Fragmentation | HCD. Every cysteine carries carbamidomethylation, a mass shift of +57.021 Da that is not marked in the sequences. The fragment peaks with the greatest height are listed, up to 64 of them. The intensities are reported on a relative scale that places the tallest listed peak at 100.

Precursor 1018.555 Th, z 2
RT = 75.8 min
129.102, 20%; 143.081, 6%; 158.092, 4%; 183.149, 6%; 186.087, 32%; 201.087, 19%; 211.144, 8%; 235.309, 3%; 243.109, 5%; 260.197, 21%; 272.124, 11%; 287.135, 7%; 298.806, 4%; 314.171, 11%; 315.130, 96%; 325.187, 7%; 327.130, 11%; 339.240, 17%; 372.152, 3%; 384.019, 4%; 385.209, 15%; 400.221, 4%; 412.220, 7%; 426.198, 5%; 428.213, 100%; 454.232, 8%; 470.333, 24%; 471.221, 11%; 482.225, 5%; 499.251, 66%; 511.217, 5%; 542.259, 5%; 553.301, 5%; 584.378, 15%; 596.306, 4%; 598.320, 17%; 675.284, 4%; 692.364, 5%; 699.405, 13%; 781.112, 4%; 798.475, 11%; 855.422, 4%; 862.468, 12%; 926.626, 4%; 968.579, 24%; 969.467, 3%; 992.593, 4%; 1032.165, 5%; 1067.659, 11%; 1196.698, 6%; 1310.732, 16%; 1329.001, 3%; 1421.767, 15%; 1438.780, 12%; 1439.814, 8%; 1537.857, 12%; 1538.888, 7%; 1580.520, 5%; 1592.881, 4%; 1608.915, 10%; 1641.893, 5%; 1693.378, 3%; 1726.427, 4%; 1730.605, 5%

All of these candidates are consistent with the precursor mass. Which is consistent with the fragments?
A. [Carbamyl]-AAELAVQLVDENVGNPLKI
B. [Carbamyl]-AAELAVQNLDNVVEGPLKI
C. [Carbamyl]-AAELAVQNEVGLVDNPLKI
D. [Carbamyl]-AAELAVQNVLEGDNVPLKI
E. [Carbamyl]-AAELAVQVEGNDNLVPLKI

C ([Carbamyl]-AAELAVQNEVGLVDNPLKI). Series b and y, matched ions: 12 for A, 13 for B, 17 for C, 13 for D and 11 for E.

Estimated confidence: confident
Assigned peaks:
a2 158.09
int. PL-CO 183.15
b2 186.09
int. AE 201.09
int. PL 211.14
int. QN 243.11
y2 260.20
a3 287.14
int. AEL 314.17
b3 315.13
int. NPL 325.19
int. DNP 327.13
int. PLK 339.24
int. QNE 372.15
int. AELA 385.21
a4 400.22
int. VDNP 426.20
b4 428.21
y4 470.33
int. VQNE 471.22
b5 499.25
y5 584.38
b6 598.32
y6 699.41
y7 798.48
y9 968.58
b9 969.47
y10 1067.66
y11 1196.70
y12 1310.73
y13-NH3 1421.77
y13 1438.78
y14 1537.86